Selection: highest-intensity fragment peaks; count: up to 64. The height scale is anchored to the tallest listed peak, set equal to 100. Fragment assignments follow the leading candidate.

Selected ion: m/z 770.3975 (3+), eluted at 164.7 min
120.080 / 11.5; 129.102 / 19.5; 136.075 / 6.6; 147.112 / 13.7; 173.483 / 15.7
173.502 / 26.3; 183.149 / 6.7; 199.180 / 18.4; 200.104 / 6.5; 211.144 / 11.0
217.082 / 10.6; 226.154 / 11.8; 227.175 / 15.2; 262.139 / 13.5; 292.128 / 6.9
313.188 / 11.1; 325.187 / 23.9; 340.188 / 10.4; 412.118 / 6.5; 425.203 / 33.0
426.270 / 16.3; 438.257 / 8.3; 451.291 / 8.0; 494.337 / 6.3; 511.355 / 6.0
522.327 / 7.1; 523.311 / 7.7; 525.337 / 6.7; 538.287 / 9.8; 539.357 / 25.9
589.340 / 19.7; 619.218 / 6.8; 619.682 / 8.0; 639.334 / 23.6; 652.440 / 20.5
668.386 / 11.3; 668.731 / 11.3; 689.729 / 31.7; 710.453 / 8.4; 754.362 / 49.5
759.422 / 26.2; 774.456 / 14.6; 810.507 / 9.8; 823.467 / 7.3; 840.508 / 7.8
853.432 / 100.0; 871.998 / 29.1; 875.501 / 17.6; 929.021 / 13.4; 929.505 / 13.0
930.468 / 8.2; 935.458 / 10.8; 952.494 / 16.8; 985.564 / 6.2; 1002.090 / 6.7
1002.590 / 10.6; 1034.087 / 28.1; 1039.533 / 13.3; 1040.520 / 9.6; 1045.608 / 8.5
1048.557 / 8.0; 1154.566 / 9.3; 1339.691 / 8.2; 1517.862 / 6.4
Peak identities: 853.432 -> y7; 754.362 -> y6; 425.203 -> y3; 539.357 -> b5; 639.334 -> y5; 652.440 -> b6; 129.102 -> y1-H2O; 199.180 -> a2; 952.494 -> y8; 426.270 -> b4; 227.175 -> b2; 147.112 -> y1; 262.139 -> y2; 1039.533 -> y9; 313.188 -> int. LAQ; 935.458 -> y8-NH3; 217.082 -> int. SE; 538.287 -> y4; 810.507 -> b8; 1154.566 -> y10; 1339.691 -> b13-H2O; 522.327 -> b5-NH3; 136.075 -> imm. Y; 200.104 -> int. AQ
Candidates:
- LLAQLLGTSEEDSVVDTIYDK (confidence 99%)
Explained intensity: 49% | Bond coverage: 15 of 20 | Taxon: Mus musculus | Observed mass: 2308.171 Da

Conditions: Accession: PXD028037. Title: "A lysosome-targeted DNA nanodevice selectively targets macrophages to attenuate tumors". Taxonomy: Mus musculus. Proteolysis was carried out with trypsin. Which instrument and fragmentation? Orbitrap Fusion Lumos and HCD.